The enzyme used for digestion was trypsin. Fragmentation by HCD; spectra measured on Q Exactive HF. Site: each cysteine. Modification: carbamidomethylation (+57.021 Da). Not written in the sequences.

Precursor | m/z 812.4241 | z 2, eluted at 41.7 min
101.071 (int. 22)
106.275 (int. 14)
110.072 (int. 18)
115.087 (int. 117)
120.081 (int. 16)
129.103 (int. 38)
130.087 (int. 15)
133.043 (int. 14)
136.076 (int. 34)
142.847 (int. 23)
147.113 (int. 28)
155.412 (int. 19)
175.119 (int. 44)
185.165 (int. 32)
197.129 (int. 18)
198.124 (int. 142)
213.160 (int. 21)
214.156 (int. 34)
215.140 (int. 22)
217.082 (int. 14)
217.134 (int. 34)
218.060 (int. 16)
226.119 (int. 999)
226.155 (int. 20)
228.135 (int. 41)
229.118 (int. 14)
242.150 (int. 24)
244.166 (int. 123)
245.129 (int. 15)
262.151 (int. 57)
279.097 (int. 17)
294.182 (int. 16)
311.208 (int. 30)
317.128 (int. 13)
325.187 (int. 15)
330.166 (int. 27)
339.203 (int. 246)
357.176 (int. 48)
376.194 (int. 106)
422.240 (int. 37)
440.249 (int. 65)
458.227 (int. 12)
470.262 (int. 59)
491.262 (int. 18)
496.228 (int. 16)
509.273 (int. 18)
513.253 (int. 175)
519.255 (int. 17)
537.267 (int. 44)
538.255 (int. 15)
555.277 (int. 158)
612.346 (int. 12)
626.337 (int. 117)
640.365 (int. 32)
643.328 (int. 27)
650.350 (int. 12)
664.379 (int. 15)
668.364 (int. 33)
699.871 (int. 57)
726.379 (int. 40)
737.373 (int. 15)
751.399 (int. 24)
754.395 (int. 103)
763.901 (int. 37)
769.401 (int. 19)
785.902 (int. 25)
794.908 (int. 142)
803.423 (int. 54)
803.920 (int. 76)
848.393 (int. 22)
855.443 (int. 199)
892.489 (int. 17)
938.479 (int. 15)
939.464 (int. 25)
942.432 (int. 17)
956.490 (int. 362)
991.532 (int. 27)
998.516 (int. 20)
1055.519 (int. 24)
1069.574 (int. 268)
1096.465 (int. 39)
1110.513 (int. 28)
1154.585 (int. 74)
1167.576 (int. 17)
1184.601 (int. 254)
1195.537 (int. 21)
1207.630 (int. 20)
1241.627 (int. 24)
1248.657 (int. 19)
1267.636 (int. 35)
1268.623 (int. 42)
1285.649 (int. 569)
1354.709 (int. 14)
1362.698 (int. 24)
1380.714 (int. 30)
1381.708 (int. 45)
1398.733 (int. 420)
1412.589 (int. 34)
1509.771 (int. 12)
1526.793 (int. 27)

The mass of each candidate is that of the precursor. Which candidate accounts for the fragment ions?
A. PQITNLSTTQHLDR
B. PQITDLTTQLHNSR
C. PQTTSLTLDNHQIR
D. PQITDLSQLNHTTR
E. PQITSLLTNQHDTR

(B)

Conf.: confident, 99%
Ion assignments:
mz,ion
175.119,y1
262.151,y2
376.194,y3
513.253,y4
626.337,y5
754.395,y6
855.443,y7
956.490,y8
1069.574,y9
1184.601,y10
1285.649,y11
643.328,y11^2+
1398.733,y12
699.871,y12^2+
1526.793,y13
763.901,y13^2+
226.119,b2
339.203,b3
440.249,b4
555.277,b5
668.364,b6
998.516,b9
1248.657,b11
1362.698,b12
496.228,y4-NH3
737.373,y6-NH3
938.479,y8-H2O
939.464,y8-NH3
1167.576,y10-NH3
1267.636,y11-H2O
1268.623,y11-NH3
1380.714,y12-H2O
1381.708,y12-NH3
1509.771,y13-NH3
422.240,b4-H2O
537.267,b5-H2O
538.255,b5-NH3
650.350,b6-H2O
751.399,b7-H2O
198.124,a2
311.208,a3
640.365,a6
803.423,p-H2O^2+
803.920,p-NH3^2+
197.129,int. IT-H2O
214.156,int. QI-CO
215.140,int. IT
217.082,int. TD
229.118,int. DL
242.150,int. QI
330.166,int. ITD
458.227,int. QITD
101.071,imm Q
110.072,imm H